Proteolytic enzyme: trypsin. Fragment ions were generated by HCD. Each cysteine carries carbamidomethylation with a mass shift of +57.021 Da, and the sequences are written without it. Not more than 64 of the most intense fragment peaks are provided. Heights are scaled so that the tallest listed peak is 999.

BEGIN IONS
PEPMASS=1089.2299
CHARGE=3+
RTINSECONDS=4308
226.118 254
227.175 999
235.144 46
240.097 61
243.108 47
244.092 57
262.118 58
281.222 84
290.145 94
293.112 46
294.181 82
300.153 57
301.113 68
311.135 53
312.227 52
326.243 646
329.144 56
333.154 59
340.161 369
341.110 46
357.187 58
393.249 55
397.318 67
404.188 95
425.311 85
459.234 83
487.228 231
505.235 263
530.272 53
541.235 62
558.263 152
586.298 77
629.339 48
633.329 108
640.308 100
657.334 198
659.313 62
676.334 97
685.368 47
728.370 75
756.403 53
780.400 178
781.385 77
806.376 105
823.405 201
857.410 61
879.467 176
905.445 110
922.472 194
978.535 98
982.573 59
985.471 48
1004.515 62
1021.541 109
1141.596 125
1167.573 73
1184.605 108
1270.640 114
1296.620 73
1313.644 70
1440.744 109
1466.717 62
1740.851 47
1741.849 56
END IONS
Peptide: VVVPQNFVVAEQAGEEEGLEYVVFKTNDR (90%)
PTMs: none | Chemical formula: C146H225N37O48 | Theoretical neutral mass: 3264.6303 Da | Mass error: +11.5 ppm | Intensity explained: 30% | Bond coverage: 11 of 28 | Measured neutral mass: 3264.668 Da | Peptide ends: one end was not made by the enzyme
Fragment assignments: 340.161 = int PQN, 505.235 = y(4), 487.228 = y(4)-H2O, 780.400 = y(6), 879.467 = y(7), 1141.596 = y(9), 1270.640 = y(10), 1440.744 = y(12), 633.329 = y(5), 978.535 = y(8), 404.188 = y(3), 290.145 = y(2), 586.298 = int PQNFV, 982.573 = b(9), 300.153 = int VAE, 329.144 = int AEQ, 311.135 = int AEQ-H2O, 685.368 = int PQNFVV